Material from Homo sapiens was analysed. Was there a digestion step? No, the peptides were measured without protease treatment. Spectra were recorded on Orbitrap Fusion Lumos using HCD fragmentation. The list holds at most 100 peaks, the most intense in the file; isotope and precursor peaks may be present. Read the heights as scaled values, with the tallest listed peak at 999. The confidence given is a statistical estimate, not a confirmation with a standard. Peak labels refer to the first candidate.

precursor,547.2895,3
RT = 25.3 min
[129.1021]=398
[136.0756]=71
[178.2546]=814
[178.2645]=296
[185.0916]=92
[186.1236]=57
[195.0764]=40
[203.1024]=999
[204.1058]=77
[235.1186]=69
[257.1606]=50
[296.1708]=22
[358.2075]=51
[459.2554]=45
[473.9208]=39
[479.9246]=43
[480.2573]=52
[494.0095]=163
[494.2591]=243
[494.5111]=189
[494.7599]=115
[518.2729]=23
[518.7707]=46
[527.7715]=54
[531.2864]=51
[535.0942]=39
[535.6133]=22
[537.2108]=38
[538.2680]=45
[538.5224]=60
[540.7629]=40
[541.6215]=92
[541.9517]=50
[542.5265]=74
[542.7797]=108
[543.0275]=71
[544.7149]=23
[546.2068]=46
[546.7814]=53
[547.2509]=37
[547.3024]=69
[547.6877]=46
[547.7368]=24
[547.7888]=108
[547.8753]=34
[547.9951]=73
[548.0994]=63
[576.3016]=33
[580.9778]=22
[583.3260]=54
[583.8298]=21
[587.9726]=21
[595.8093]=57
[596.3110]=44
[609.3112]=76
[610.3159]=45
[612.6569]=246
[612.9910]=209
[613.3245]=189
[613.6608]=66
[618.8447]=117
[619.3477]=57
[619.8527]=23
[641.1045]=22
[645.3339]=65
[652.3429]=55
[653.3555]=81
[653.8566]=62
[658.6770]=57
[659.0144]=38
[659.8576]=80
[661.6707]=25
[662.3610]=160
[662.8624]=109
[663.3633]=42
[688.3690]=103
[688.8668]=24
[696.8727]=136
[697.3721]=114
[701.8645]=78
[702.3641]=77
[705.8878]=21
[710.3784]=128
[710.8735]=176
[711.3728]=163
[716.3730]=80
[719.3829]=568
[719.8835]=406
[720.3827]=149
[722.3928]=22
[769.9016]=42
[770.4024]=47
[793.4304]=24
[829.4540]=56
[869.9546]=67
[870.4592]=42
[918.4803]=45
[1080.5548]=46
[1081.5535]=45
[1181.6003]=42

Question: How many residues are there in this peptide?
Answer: Peptide length = 16 residues.

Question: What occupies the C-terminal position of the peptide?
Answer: S = serine.

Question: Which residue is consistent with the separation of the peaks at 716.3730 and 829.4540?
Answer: Measured gap 113.0810 versus residue mass 113.0841: a match to leucine or isoleucine (L/I).

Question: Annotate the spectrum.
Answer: 185.0916 y2-H2O | 203.1024 y2 | 204.1058 y2 isotope | 257.1606 b3 | 358.2075 b4 | 459.2554 b5 | 583.3260 b11++ | 583.8298 b11++ isotope | 618.8447 b12++ | 619.3477 b12++ isotope | 619.8527 b12++ 2nd isotope | 645.3339 b6 | 653.3555 b13-H2O++ | 653.8566 b13-H2O++ isotope | 662.3610 b13++ | 662.8624 b13++ isotope | 663.3633 b13++ 2nd isotope | 710.3784 b14-H2O++ | 710.8735 b14-NH3++ | 711.3728 b14-NH3++ isotope | 716.3730 b7 | 719.3829 b14++ | 719.8835 b14++ isotope | 720.3827 b14++ 2nd isotope | 829.4540 b8 | 1181.6003 y11

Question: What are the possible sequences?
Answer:
* AGKTTWAIKHAASNPS (0.99)

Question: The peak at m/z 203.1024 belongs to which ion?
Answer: m/z 203.1024 is identified as y2, representing the last 2 residues (PS), charge 1+.

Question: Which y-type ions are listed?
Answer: y2 and y11.

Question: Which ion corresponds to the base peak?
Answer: m/z 203.1024 is assigned as y2, that is, the last 2 residues (PS), charge 1+.